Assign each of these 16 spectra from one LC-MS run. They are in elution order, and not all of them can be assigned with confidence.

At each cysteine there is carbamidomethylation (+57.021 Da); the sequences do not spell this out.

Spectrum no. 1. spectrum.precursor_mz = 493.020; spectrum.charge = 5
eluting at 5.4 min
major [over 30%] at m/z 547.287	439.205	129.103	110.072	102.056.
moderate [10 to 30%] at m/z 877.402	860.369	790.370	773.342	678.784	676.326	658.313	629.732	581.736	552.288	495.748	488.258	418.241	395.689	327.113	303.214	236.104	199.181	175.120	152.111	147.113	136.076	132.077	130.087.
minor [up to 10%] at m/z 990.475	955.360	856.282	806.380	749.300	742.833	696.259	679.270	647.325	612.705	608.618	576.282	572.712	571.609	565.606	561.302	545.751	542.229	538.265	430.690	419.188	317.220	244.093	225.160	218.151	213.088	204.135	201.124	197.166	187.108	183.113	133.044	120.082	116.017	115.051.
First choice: N(+0.98)CKCGQEEHDVLLSNEEDRK
Chance of being right: 0.70
Other contenders: NCKCGQEEHDVLLSNEEDRK at M+1 (confidence 0.20); NCKCGQ(+0.98)EEHDVLLSNEEDRK (confidence 0.10)
Source protein: Testin (TES, Q9UGI8); Residues: 43-62; Taxon: Homo sapiens
Assigned peaks (best match): 129.103 -> y1-H2O, 439.205 -> y7++, 102.056 -> imm E, 110.072 -> imm H, 547.287 -> y4, 877.402 -> y7, 495.748 -> y8++, 676.326 -> y5, 147.113 -> y1, 790.370 -> y6, 130.087 -> y1-NH3, 418.241 -> y3, 152.111 -> y2++, 395.689 -> y6++, 303.214 -> y2, 773.342 -> y6-NH3, 860.369 -> y7-NH3, 658.313 -> y5-H2O, 552.288 -> y9++, 133.044 -> imm C(cam), 201.124 -> internal LS, 430.690 -> y7-NH3++, 244.093 -> internal NE, 183.113 -> internal LS-H2O, 572.712 -> b9++, 571.609 -> y14+++

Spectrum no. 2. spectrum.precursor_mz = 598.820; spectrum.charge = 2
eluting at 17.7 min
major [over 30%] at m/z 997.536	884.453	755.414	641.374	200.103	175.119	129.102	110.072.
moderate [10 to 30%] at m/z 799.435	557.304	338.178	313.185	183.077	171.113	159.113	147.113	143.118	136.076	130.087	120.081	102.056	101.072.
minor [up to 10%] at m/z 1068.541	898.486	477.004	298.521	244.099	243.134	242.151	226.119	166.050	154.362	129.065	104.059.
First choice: (+43.01)-RLENRFYR
Chance of being right: 0.98
Chemical formula: C52H81N19O14; Stretches of unproven order: E3-F6
Assigned peaks: 997.536 -> y7, 175.119 -> y1, 884.453 -> y6, 102.056 -> imm E, 338.178 -> y2, 120.081 -> imm F, 136.076 -> imm Y

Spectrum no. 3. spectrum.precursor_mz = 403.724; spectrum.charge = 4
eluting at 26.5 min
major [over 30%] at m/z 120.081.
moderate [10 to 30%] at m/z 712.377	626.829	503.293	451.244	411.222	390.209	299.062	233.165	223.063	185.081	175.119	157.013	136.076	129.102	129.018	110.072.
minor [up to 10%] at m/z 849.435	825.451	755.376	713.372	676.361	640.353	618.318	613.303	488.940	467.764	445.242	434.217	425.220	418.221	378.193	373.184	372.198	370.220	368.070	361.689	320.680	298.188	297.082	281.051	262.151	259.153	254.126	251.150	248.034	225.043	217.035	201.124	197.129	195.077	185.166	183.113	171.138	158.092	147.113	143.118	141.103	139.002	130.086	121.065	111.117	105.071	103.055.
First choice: FLVNRVQDHIQSR
Chance of being right: 0.99
Chemical formula: C70H114N24O20; Source protein: 6-phosphofructo-2-kinase/fructose-2,6-bisphosphatase 3 (PFKFB3, Q16875); Residues: 222-234; Taxon: Homo sapiens; Stretches of unproven order: N4-Q7
Assigned peaks: 120.081 -> imm F, 110.072 -> imm H, 451.244 -> y11+++, 233.165 -> a2, 390.209 -> y3, 503.293 -> y4, 626.829 -> y10++, 175.119 -> y1, 488.940 -> y12+++, 676.361 -> y11++, 640.353 -> y5, 262.151 -> y2, 320.680 -> y5++, 372.198 -> y3-H2O, 618.318 -> y10-NH3++, 418.221 -> y10+++, 158.092 -> y1-NH3, 370.220 -> internal VNR, 251.150 -> internal HI, 373.184 -> y3-NH3, 378.193 -> y6++, 755.376 -> y6

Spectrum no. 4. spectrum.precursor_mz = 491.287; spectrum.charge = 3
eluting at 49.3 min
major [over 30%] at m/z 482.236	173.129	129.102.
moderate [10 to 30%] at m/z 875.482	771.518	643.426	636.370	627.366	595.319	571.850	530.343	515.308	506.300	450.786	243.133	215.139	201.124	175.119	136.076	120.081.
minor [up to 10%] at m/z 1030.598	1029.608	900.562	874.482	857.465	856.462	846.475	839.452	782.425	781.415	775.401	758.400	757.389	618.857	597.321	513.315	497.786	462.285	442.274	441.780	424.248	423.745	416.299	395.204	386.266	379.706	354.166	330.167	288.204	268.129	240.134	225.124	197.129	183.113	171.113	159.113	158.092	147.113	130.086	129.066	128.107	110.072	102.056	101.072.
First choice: SLEIEEKINKIR
Chance of being right: 0.99
Chemical formula: C64H114N18O21; Stretches of unproven order: S1-L2
Assigned peaks: 173.129 -> a2, 636.370 -> y10++, 175.119 -> y1, 201.124 -> b2, 215.139 -> internal LE-CO, 530.343 -> y4, 627.366 -> y10-H2O++, 643.426 -> y5, 571.850 -> y9++, 506.300 -> y8-H2O++, 515.308 -> y8++, 243.133 -> internal LE, 771.518 -> y6, 450.786 -> y7++, 900.562 -> y7, 1029.608 -> y8, 102.056 -> imm E, 441.780 -> y7-H2O++, 158.092 -> y1-NH3, 288.204 -> y2, 183.113 -> b2-H2O, 416.299 -> y3, 330.167 -> b3, 442.274 -> y7-NH3++, 225.124 -> internal LE-H2O, 386.266 -> y6++, 513.315 -> y4-NH3

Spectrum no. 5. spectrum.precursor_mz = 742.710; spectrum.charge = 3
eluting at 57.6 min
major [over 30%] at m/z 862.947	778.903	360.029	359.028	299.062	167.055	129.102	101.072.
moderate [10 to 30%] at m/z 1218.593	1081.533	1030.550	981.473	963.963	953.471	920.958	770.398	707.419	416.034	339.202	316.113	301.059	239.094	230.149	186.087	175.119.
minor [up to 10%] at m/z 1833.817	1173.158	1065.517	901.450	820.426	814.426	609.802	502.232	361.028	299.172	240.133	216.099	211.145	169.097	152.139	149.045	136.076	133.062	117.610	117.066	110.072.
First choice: LGQSDPAPLQHQMDIYQKR at M+1
Chance of being right: 0.90
Chemical formula: C96H153N29O30S; Source protein: Transketolase (TKT, P29401); Residues: 187-205; Taxon: Homo sapiens; Stretches of unproven order: L1-Q3, S4-D5, P8-Q10, M13-D14, I15-K18
Assigned peaks: 778.903 -> y12++, 862.947 -> y14++, 101.072 -> imm Q, 1218.593 -> y9, 175.119 -> y1, 707.419 -> y5, 1081.533 -> y8, 339.202 -> internal PLQ, 963.963 -> y16++, 953.471 -> y7, 770.398 -> y12-NH3++, 814.426 -> y13++, 299.172 -> b3, 609.802 -> y9++, 110.072 -> imm H, 136.076 -> imm Y

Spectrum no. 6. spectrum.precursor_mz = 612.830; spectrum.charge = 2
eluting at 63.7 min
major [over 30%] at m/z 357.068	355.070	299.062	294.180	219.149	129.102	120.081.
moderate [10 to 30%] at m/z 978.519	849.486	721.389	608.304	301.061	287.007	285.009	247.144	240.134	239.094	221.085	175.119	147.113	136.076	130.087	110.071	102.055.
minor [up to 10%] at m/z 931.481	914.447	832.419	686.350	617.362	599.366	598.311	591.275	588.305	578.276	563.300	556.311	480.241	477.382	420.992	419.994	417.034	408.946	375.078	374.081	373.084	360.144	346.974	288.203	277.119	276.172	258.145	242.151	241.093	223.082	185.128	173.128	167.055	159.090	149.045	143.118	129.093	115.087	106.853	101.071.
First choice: VFEKLQADFK
Chance of being right: 0.90
Chemical formula: C58H89N13O16; Source protein: Tyrosine--tRNA ligase, cytoplasmic (YARS1, P54577); Residues: 487-496; Taxon: Homo sapiens; Stretches of unproven order: A7-D8
Assigned peaks: 129.102 -> y1-H2O, 120.081 -> imm F, 294.180 -> y2, 219.149 -> a2, 147.113 -> y1, 978.519 -> y8, 721.389 -> y6, 130.087 -> y1-NH3, 849.486 -> y7, 247.144 -> b2, 608.304 -> y5, 102.055 -> imm E, 101.071 -> imm Q, 480.241 -> y4, 617.362 -> b5, 563.300 -> y9++, 931.481 -> b8, 599.366 -> b5-H2O, 591.275 -> y5-NH3, 914.447 -> b8-NH3, 276.172 -> y2-H2O

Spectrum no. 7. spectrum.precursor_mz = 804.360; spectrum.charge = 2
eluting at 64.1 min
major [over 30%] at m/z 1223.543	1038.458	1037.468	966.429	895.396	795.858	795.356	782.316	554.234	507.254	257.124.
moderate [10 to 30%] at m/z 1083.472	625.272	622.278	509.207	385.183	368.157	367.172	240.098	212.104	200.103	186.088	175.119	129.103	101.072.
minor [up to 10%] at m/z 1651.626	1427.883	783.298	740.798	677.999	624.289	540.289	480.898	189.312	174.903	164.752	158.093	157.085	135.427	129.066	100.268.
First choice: QGAQWAALCDSSSAR
Chance of being right: 0.90
Chemical formula: C65H102N22O24S; Source protein: T-cell surface glycoprotein CD5 (CD5, P06127); Residues: 293-307; Taxon: Homo sapiens; Stretches of unproven order: Q1-G2, S11-A14
Assigned peaks: 966.429 -> y9, 1037.468 -> y10, 1223.543 -> y11, 507.254 -> y5, 895.396 -> y8, 782.316 -> y7, 795.858 -> precursor-NH3++, 257.124 -> b3, 795.356 -> precursor-H2O++, 554.234 -> b5-NH3, 368.157 -> b4-NH3, 385.183 -> b4, 625.272 -> b6-NH3, 200.103 -> internal AQ, 367.172 -> b4-H2O, 240.098 -> b3-NH3, 101.072 -> a1, 622.278 -> y6, 186.088 -> b2, 1083.472 -> b10-H2O, 175.119 -> y1, 624.289 -> b6-H2O, 158.093 -> a2, 129.066 -> internal GA

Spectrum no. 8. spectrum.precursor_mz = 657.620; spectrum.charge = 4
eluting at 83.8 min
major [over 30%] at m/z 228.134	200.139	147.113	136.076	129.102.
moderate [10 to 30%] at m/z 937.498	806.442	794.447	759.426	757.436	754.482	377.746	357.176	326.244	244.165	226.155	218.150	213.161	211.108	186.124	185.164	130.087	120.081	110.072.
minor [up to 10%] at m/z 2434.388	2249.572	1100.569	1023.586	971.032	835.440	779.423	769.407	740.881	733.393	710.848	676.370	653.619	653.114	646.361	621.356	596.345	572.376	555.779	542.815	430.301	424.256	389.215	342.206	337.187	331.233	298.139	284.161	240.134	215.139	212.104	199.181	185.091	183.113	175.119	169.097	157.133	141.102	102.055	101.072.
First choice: NLEPKYKELGEKLSKDPNIVIAK at M+1
Chance of being right: 0.90
Chemical formula: C119H200N30O36; Source protein: Protein disulfide-isomerase A3 (PDIA3, P30101); Residues: 411-433; Taxon: Homo sapiens; Stretches of unproven order: N1-L2, P4-D16, P17-I19
Assigned peaks: 129.102 -> y1-H2O, 200.139 -> a2, 228.134 -> b2, 147.113 -> y1, 136.076 -> imm Y, 130.087 -> y1-NH3, 757.436 -> y20+++, 213.161 -> internal IV, 754.482 -> y7, 185.164 -> internal IV-CO, 218.150 -> y2, 226.155 -> internal PK, 357.176 -> b3, 326.244 -> internal IVI, 806.442 -> b14-H2O++, 211.108 -> b2-NH3, 377.746 -> y7++, 212.104 -> internal PN, 430.301 -> y4, 102.055 -> imm E, 331.233 -> y3, 424.256 -> internal PNIV, 389.215 -> internal PKY, 653.114 -> precursor-NH3++++

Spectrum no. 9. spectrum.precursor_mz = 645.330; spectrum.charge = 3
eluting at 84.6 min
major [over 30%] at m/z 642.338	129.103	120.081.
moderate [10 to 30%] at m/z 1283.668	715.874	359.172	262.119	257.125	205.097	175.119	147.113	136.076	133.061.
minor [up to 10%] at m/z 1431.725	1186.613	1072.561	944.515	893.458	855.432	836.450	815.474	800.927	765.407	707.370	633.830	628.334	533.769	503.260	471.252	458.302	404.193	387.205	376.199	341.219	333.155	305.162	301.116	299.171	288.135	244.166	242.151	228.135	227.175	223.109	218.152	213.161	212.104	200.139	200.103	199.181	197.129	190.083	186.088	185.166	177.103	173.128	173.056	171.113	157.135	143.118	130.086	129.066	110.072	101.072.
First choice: FGGAAVFPNQEQARELAK at M+1
Chance of being right: 0.90
Chemical formula: C86H133N25O26; Source protein: Thymidine phosphorylase (TYMP, P19971); Residues: 236-253; Taxon: Homo sapiens; Stretches of unproven order: Q12-L16
Assigned peaks: 120.081 -> imm F, 642.338 -> y11++, 129.103 -> y1-H2O, 715.874 -> y12++, 262.119 -> b3, 205.097 -> b2, 1283.668 -> y11, 147.113 -> y1, 359.172 -> internal FPN, 257.125 -> internal GGAA, 177.103 -> a2, 305.162 -> a4, 101.072 -> imm Q, 130.086 -> y1-NH3, 186.088 -> internal GGA, 333.155 -> b4, 765.407 -> y13++, 143.118 -> internal AV-CO, 200.103 -> internal QA, 800.927 -> y14++, 376.199 -> a5, 171.113 -> internal AV, 633.830 -> y11-NH3++, 212.104 -> internal PN, 404.193 -> b5, 707.370 -> y12-NH3++, 1072.561 -> y9, 129.066 -> internal GA, 944.515 -> y8, 1186.613 -> y10, 893.458 -> y17++, 200.139 -> y2-H2O, 836.450 -> y15++, 503.260 -> b6, 218.152 -> y2, 815.474 -> y7, 299.171 -> internal GAAV, 242.151 -> internal AAV

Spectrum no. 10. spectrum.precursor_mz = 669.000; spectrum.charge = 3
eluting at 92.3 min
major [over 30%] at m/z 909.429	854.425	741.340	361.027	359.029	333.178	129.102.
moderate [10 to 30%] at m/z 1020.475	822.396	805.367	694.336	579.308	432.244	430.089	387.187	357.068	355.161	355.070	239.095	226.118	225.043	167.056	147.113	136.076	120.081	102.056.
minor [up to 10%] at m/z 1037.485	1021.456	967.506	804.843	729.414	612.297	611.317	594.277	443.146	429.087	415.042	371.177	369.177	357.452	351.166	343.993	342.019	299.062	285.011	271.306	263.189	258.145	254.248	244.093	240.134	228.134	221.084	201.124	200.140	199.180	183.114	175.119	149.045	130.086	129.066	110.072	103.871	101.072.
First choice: KEEPQELLQSQDFVGEK at M+1
Chance of being right: 0.90
Chemical formula: C87H138N22O32; Source protein: Arginyl-tRNA--protein transferase 1 (ATE1, O95260); Residues: 160-176; Taxon: Homo sapiens; Stretches of unproven order: K1-E2, P4-Q5, G15-E16
Assigned peaks: 741.340 -> b6, 854.425 -> b7, 129.102 -> y1-H2O, 909.429 -> y8, 333.178 -> y3, 120.081 -> imm F, 1020.475 -> y9-NH3, 694.336 -> y6, 355.161 -> internal EPQ, 147.113 -> y1, 579.308 -> y5, 102.056 -> imm E, 387.187 -> b3, 822.396 -> y7, 805.367 -> y7-NH3, 432.244 -> y4, 226.118 -> internal PQ, 101.072 -> imm Q, 130.086 -> y1-NH3, 612.297 -> b5, 1037.485 -> y9, 258.145 -> b2, 967.506 -> b8, 371.177 -> b6++, 244.093 -> internal QD, 240.134 -> b2-H2O, 594.277 -> b5-H2O, 369.177 -> b3-H2O

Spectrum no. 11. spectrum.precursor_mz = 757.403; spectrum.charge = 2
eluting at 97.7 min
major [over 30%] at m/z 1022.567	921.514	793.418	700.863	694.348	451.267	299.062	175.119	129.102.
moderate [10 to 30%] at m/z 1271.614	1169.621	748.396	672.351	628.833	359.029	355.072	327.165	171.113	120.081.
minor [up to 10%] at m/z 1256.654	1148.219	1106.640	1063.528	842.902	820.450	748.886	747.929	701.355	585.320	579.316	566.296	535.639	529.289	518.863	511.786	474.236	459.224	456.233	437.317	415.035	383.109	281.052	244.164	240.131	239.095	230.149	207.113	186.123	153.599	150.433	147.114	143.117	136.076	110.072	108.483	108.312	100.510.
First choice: LGSSFTKVQDYLR
Chance of being right: 0.99
Chemical formula: C68H108N18O21; Source protein: UTP--glucose-1-phosphate uridylyltransferase (UGP2, Q16851); Residues: 432-444; Taxon: Homo sapiens; Stretches of unproven order: Y11-L12
Assigned peaks: 793.418 -> y6, 1022.567 -> y8, 451.267 -> y3, 921.514 -> y7, 694.348 -> y5, 700.863 -> y12++, 175.119 -> y1, 171.113 -> b2, 1169.621 -> y9, 748.396 -> precursor-H2O++, 120.081 -> imm F, 628.833 -> y10++, 672.351 -> y11++, 327.165 -> b4-H2O, 566.296 -> y4, 748.886 -> precursor-NH3++, 136.076 -> imm Y, 511.786 -> y8++, 1256.654 -> y10, 230.149 -> a3, 585.320 -> y9++, 474.236 -> b5-H2O, 1063.528 -> b10, 820.450 -> b8, 240.131 -> b3-H2O, 143.117 -> a2

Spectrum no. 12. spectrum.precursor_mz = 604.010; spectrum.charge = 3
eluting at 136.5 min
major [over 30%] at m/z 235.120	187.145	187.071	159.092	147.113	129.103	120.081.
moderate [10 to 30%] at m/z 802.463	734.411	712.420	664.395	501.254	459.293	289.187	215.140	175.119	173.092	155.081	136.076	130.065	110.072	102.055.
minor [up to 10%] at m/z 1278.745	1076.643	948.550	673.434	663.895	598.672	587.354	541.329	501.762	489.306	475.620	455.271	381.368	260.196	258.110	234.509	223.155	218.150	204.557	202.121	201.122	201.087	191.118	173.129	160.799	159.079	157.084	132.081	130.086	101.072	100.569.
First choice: EAWPHIKTIFQGIAAK
Chance of being right: 0.90
Chemical formula: C86H132N22O21; Source protein: 6-phosphogluconate dehydrogenase, decarboxylating (PGD, P52209); Residues: 148-163; Taxon: Homo sapiens; Stretches of unproven order: E1-A2, H5-I6, T8-F10, G12-I13
Assigned peaks: 159.092 -> imm W, 120.081 -> imm F, 129.103 -> y1-H2O, 235.120 -> internal PH, 187.145 -> internal TI-CO, 147.113 -> y1, 712.420 -> y13++, 289.187 -> y3, 110.072 -> imm H, 173.092 -> a2, 102.055 -> a1, 459.293 -> y5, 664.395 -> y12++ isotope, 215.140 -> internal TI, 663.895 -> y12++, 948.550 -> y9, 201.087 -> b2, 218.150 -> y2, 1076.643 -> y10, 587.354 -> y6, 130.086 -> y1-NH3, 101.072 -> imm Q, 201.122 -> y2-NH3

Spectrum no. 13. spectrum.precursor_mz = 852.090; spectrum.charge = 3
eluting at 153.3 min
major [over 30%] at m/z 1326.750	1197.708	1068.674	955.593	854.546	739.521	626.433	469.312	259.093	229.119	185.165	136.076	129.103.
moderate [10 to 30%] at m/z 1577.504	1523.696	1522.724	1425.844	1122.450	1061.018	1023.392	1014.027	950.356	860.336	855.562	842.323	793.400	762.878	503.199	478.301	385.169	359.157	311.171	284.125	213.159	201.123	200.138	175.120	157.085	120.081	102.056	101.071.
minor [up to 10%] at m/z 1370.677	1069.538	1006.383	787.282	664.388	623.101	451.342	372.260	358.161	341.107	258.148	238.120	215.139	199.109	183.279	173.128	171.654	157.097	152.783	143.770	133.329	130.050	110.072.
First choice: (+42.01)-M(+15.99)VQQCCTYVEEITDLPIKLR
Chance of being right: 0.90
Chemical formula: C109H180N28O36S3; Source protein: 26S proteasome non-ATPase regulatory subunit 12 (PSMD12, O00232); Residues: 104-123; Taxon: Homo sapiens; Stretches of unproven order: M1-Q3, Q4-Y8, P16-L19
Assigned peaks: 136.076 -> imm Y, 955.593 -> y8, 626.433 -> y5, 739.521 -> y6, 854.546 -> y7, 229.119 -> internal VE, 1068.674 -> y9, 1326.750 -> y11, 259.093 -> internal EE, 1197.708 -> y10, 101.071 -> imm Q, 175.120 -> y1, 478.301 -> y8++, 102.056 -> imm E, 200.138 -> y3-NH3++, 201.123 -> internal VE-CO, 1061.018 -> y17-NH3++, 1425.844 -> y12, 1069.538 -> y17++, 358.161 -> internal VEE, 215.139 -> internal IT

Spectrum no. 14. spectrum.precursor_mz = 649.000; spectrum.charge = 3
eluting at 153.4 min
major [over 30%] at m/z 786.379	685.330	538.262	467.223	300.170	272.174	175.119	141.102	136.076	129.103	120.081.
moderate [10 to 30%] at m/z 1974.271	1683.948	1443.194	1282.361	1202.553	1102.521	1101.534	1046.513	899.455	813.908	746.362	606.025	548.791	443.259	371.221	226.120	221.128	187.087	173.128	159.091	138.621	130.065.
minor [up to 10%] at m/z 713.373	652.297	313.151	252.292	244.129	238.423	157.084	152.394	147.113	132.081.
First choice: LWSNKLTSDLTFAYER at M+1
Chance of being right: 0.70
Other contenders: LWSN(+0.98)KLTSDLTFAYER (confidence 0.20)
The 1 Da shift has two readings: isotope or deamidation.
Source protein: Beta-hexosaminidase subunit alpha (HEXA, P06865); Residues: 484-499; Taxon: Homo sapiens
Assigned peaks (best match): 685.330 -> y5, 120.081 -> imm F, 538.262 -> y4, 786.379 -> y6, 272.174 -> a2, 136.076 -> imm Y, 175.119 -> y1, 467.223 -> y3, 300.170 -> b2, 159.091 -> imm W, 1202.553 -> y10, 899.455 -> y7, 1101.534 -> y9, 443.259 -> internal SNKL, 813.908 -> y14-H2O++, 713.373 -> y12-H2O++

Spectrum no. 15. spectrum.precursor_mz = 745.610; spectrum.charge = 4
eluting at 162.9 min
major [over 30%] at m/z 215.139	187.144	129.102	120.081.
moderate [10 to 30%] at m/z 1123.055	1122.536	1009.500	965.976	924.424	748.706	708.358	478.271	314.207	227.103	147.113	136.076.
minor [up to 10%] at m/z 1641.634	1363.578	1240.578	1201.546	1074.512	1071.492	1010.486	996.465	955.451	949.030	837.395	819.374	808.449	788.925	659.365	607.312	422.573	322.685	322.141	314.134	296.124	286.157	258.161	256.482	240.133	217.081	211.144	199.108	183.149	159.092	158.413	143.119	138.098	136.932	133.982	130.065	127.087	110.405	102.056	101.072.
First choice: TLVWSEKEQ(+0.98)VEKSAYEFSETESMLK
Chance of being right: 0.80
Other contenders: TLVWSEKEQVEKSAYEFSETESMLK at M+1 (confidence 0.10)
The 1 Da shift has two readings: isotope or deamidation.
Source protein: Leukotriene A-4 hydrolase (LTA4H, P09960); Residues: 219-243; Taxon: Homo sapiens
Assigned peaks (best match): 187.144 -> a2, 215.139 -> b2, 120.081 -> imm F, 129.102 -> y1-H2O, 708.358 -> y6, 924.424 -> y8, 136.076 -> imm Y, 147.113 -> y1, 314.207 -> b3, 478.271 -> y4, 607.312 -> y5, 1071.492 -> y9, 102.056 -> imm E, 159.092 -> imm W, 217.081 -> internal SE, 837.395 -> y7, 1240.578 -> y21++, 322.141 -> internal SAY

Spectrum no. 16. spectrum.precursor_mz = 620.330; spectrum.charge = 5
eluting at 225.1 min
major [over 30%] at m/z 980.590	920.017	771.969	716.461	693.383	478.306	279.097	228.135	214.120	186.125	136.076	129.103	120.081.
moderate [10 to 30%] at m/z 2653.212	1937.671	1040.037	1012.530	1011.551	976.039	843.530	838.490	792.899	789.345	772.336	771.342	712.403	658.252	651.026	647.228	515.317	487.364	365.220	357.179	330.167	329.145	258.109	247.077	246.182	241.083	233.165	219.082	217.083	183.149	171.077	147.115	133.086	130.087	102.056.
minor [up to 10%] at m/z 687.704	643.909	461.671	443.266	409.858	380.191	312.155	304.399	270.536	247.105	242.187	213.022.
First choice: NVDMLSELVQEYDEPILKHLQDIKVK at M+1
Chance of being right: 0.70
Other contenders: NVDMLSELVQ(+0.98)EYDEPILKHLQDIKVK (confidence 0.15)
The 1 Da shift has two readings: isotope or deamidation.
Source protein: Nucleosome assembly protein 1-like 4 (NAP1L4, Q99733); Residues: 169-194; Taxon: Homo sapiens
Assigned peaks (best match): 129.103 -> y1-H2O, 136.076 -> imm Y, 716.461 -> y12++, 186.125 -> a2, 228.135 -> internal VQ, 214.120 -> b2, 920.017 -> y15++, 771.969 -> y13-H2O++, 279.097 -> internal YD, 980.590 -> y8, 329.145 -> b3, 838.490 -> y14++, 487.364 -> y4, 217.083 -> internal SE, 246.182 -> y2, 330.167 -> internal LSE, 789.345 -> b7, 247.077 -> internal DM, 219.082 -> internal DM-CO, 976.039 -> y16-NH3++, 843.530 -> y7, 102.056 -> imm E, 771.342 -> b7-H2O, 130.087 -> y1-NH3, 147.115 -> y1, 357.179 -> internal VQE, 258.109 -> internal QE, 242.187 -> internal LK, 312.155 -> internal LSE-H2O

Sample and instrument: Material from Homo sapiens was analysed. Protein digestion was performed with trypsin. The fragments were produced by HCD.